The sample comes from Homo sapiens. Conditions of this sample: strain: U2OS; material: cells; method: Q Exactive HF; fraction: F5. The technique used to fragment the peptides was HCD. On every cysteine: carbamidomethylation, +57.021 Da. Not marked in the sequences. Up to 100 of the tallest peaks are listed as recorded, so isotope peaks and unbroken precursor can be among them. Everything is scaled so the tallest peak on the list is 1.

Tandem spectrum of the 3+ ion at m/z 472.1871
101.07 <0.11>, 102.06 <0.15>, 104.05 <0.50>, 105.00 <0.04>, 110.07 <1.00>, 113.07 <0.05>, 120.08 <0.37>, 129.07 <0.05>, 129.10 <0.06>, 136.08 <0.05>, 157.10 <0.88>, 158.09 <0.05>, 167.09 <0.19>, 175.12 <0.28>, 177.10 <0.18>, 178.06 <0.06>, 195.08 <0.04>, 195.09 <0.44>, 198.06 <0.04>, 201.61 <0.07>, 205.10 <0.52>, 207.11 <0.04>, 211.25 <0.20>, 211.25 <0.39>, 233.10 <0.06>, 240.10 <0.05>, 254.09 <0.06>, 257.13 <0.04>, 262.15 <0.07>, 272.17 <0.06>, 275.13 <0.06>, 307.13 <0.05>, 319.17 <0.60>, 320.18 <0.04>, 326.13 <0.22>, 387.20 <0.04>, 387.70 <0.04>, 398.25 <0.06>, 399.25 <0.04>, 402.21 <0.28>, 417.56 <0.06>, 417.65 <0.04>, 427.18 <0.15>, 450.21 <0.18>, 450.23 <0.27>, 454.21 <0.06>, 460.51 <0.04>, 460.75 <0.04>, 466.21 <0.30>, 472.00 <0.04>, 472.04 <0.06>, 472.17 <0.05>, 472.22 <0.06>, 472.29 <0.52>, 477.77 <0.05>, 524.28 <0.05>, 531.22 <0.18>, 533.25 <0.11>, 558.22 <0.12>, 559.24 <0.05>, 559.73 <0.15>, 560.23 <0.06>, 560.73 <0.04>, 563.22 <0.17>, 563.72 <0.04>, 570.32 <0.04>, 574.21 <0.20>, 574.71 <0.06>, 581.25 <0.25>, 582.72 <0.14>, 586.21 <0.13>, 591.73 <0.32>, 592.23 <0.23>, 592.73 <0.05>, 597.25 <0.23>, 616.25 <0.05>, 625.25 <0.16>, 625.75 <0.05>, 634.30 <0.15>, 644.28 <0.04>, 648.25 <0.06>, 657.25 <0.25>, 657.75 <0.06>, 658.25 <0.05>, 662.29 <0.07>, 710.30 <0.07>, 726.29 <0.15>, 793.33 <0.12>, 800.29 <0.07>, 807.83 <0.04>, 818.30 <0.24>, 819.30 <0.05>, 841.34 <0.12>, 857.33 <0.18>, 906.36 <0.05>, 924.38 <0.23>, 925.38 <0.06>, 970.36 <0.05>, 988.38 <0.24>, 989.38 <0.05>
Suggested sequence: TMGHMMEMM(+15.99)GSR, probability 0.80; or TMGHMMEM(+15.99)MGSR, probability 0.20
Neutral mass: 1413.539 Da
Fragment ions for the first candidate: Imm-E = 102.06, Imm-M = 104.05, Imm-H = 110.07, y_1-NH3 = 158.09, internal-GH-CO = 167.09, y_1 = 175.12, internal-GH = 195.09, a_2 = 205.10, b_2 = 233.10, y_2 = 262.15, y_3 = 319.17, y_3 13C = 320.18, internal-MGH = 326.13, y_4-CH4SO = 402.21, b_4 = 427.18, y_4 = 466.21, y_9-CH4SO²⁺ = 531.22, y_5-CH4SO = 533.25, b_5 = 558.22, y_10-CH4SO²⁺ = 559.73, y_10-CH4SO²⁺ 13C = 560.23, y_10-CH4SO²⁺ 13C2 = 560.73, y_9²⁺ = 563.22, y_9²⁺ 13C = 563.72, y_10-H2O²⁺ = 582.72, y_10²⁺ = 591.73, y_10²⁺ 13C = 592.23, y_10²⁺ 13C2 = 592.73, y_5 = 597.25, y_11-CH4SO²⁺ = 625.25, y_11-CH4SO²⁺ 13C = 625.75, y_11-H2O²⁺ = 648.25, y_11²⁺ = 657.25, y_11²⁺ 13C = 657.75, y_11²⁺ 13C2 = 658.25, y_6-CH4SO = 662.29, y_6 = 726.29, y_7-CH4SO = 793.33, b_7-H2O = 800.29, b_7 = 818.30, b_7 13C = 819.30, y_7 = 857.33, y_8-CH4SO = 924.38, y_8-CH4SO 13C = 925.38, y_8-H2O = 970.36, y_8 = 988.38, y_8 13C = 989.38